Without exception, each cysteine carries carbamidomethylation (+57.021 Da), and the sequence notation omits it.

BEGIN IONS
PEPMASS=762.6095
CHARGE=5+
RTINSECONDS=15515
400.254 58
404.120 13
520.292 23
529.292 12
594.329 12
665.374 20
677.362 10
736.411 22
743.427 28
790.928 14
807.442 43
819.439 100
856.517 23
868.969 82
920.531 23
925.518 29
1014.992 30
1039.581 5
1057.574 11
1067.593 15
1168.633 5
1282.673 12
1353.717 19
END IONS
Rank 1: VSTKLDVLNSLSSVCDQLIVGGGIANTFLAAAGHPVGK
Estimated confidence: 0.90
Not ruled out: none
Chemical formula: C167H278N46O53S
Calculated monoisotopic mass: 3808.0193 Da
Backbone bonds with an ion: 17 of 37
Measured neutral mass: 3808.011 Da
Order taken from the database: V1-V7, N9-S10, L11-L18, G22-I24, G33-H34, P35-K38
Assignments:
819.439 y(18)^2
868.969 y(19)^2
400.254 y(4)
807.442 y(9)
925.518 y(20)^2
743.427 b(7)
856.517 b(8)
920.531 y(10)
520.292 y(5)-NH3
736.411 y(8)
665.374 y(7)
1353.717 y(14)
1067.593 y(11)
790.928 y(17)^2
404.120 internal CDQ
594.329 y(6)
1282.673 y(13)
529.292 b(10)^2
1057.574 b(10)
677.362 y(14)^2
1168.633 y(12)
1039.581 b(10)-H2O

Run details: This one is from Pseudomonas putida KT2440. Sample conditions: strain: PaW85 (KT2440 isogenic); material: whole cells; genotype: rluA deletion; medium: M9 glucose + casamino acids; time: mid-log phase. Digestion protease: trypsin. Analysis was carried out on LTQ Orbitrap XL.